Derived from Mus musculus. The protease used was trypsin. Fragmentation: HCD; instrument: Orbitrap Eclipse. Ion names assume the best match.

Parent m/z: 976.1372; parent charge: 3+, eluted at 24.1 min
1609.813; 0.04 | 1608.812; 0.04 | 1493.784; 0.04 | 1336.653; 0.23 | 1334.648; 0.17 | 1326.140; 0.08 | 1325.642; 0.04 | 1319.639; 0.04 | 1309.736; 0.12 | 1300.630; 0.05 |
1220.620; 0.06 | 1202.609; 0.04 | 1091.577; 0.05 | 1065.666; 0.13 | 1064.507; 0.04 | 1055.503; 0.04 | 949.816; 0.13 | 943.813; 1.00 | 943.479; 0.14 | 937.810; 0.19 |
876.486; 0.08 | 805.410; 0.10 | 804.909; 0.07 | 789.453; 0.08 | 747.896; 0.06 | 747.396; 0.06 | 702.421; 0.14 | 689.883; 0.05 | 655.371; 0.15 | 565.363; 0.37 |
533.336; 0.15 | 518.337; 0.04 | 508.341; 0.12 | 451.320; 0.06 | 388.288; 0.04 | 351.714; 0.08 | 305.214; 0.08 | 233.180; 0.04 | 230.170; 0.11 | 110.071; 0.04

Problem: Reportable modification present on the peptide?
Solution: Yes, a TMTpro tag on the N-terminus, a TMTpro tag on K3, phosphorylation on S7 and a TMTpro tag on K18.

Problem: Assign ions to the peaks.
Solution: y1 +K[TMTpro] at 451.32 | y2 +G at 508.34 | y3 +G at 565.36 | y4 +H at 702.42 | y4++ at 351.71 | y5 +S at 789.45 | y6 +S at 876.49 | y8 +SQ at 1091.58 | y9 +E at 1220.62 | b2 +[TMTpro]-GR at 518.34 | b4 +K[TMTpro]D at 1065.67 | b4++ at 533.34 | b6 +ED at 1309.74 | b6++ at 655.37 | y9-H2O at 1202.61 | b7-H3PO4++ at 689.88 | b8-H3PO4 at 1493.78 | b8-H3PO4++ at 747.40 | b9-H3PO4 at 1608.81 | b9-H3PO4++ at 804.91 | parent-H3PO4+++ at 943.48 | imm H at 110.07 | cleaved tag at 305.21 | b8-H3PO4++ isotope at 747.90 | b9-H3PO4++ isotope at 805.41 | b9-H3PO4 isotope at 1609.81

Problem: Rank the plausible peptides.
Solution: [TMTpro]-GRK[TMTpro]DEDS[Phospho]DDESQSSHGGK[TMTpro]
Conf.: 99%
Other candidates: n/a

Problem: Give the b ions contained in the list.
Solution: b2, b4 and b6.

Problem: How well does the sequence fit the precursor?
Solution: Error in ppm: -0.9 (calculated m/z 976.1381).